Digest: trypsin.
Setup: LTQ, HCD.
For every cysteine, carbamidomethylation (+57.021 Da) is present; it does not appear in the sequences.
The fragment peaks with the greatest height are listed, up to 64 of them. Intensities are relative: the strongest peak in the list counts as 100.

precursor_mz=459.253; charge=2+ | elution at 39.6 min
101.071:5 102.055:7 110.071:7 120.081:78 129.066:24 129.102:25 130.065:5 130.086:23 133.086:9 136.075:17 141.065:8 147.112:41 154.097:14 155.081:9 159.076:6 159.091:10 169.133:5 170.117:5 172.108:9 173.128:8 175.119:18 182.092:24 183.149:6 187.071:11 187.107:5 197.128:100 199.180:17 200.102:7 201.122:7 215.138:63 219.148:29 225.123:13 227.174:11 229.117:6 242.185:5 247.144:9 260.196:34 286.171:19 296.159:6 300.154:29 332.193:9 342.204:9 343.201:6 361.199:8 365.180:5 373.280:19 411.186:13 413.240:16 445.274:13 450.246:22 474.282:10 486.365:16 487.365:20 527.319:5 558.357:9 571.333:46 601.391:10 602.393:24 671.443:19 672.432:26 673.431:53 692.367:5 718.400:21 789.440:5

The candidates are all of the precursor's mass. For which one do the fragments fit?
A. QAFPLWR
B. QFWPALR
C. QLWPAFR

A fits best.

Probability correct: 0.99
Interpreted peaks: 120.081 F immonium, 571.333 y4, 182.092 b2-H2O, 450.246 prec-H2O++, 718.400 y5, 286.171 y4++, 175.119 y1, 159.091 W immonium, 474.282 y3, 172.108 a2, 361.199 y2, 200.102 b2, 789.440 y6, 101.071 a1